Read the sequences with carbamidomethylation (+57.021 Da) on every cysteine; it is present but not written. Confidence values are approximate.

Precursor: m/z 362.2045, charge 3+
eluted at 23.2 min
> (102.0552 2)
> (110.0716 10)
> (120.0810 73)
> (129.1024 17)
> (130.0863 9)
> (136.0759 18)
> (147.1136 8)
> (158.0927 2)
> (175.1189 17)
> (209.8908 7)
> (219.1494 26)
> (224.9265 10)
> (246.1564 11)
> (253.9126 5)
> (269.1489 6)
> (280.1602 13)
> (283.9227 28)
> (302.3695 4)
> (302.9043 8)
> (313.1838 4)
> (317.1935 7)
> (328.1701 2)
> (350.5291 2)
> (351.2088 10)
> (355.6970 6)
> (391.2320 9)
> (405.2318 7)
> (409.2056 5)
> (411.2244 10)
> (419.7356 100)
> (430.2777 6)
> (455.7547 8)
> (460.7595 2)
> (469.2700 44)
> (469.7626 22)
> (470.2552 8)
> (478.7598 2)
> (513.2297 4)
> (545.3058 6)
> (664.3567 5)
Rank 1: FVHRDLAAR (50%) / FVHRDIAAR (50%)
Explained peaks for the first candidate: 419.74 = y7^2; 120.08 = Imm-F; 469.27 = y8^2; 219.15 = a2; 175.12 = y1; 280.16 = y7^3; 246.16 = y2; 411.22 = b7-18^2; 351.21 = y6^2; 110.07 = Imm-H; 317.19 = y3; 545.31 = y5; 430.28 = y4; 313.18 = y8^3; 158.09 = y1-17; 328.17 = b5^2; 460.76 = y8-17^2

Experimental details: The biological material was derived from Homo sapiens. Recorded for this sample: material: cultured breast cancer cells. Frag. method: HCD.